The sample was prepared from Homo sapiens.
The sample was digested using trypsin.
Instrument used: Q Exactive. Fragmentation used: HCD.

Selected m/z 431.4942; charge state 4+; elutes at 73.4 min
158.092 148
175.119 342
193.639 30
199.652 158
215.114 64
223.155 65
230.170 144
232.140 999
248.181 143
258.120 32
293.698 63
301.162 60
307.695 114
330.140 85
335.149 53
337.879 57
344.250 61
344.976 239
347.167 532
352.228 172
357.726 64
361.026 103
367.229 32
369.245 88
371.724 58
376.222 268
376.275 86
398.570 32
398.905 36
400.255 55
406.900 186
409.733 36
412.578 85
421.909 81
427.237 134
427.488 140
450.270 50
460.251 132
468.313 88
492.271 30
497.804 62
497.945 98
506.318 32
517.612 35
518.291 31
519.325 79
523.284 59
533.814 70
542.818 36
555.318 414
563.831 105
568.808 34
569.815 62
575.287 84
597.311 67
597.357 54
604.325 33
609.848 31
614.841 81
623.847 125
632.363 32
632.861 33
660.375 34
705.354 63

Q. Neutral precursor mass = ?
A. Using (m/z − 1.00728) × 4, the mass is 1721.948 Da.

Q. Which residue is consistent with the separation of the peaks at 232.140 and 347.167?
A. Spacing 115.027 -> asparagine (N) with deamidation, residue mass 115.027.

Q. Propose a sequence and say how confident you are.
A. [+229.1629]-RVEQIRDHIN[+0.9840]GR
Certainty: almost certain
Alternative assignments: none

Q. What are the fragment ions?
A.
| m/z | ion |
|---|---|
| 175.119 | y1 |
| 232.140 | y2 |
| 347.167 | y3 |
| 460.251 | y4 |
| 597.311 | y5 |
| 193.639 | b1^2+ |
| 307.695 | b3^2+ |
| 371.724 | b4^2+ |
| 506.318 | b6^2+ |
| 337.879 | b6^3+ |
| 563.831 | b7^2+ |
| 376.222 | b7^3+ |
| 632.363 | b8^2+ |
| 421.909 | b8^3+ |
| 497.945 | b10^3+ |
| 158.092 | y1-NH3 |
| 215.114 | y2-NH3 |
| 330.140 | y3-NH3 |
| 468.313 | b2-NH3 |
| 597.357 | b3-NH3 |
| 497.804 | b6-NH3^2+ |
| 555.318 | b7-NH3^2+ |
| 623.847 | b8-NH3^2+ |
| 427.237 | precursor-NH3^4+ |
| 230.170 | cleaved tag |
| 427.488 | precursor-NH3^4+ isotope |
| 632.861 | b8^2+ isotope |

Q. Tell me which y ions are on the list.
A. y1, y2, y3, y4 and y5.

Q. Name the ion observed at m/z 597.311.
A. It is y5 at m/z 597.311: the last 5 residues (HINGR), charge 1+.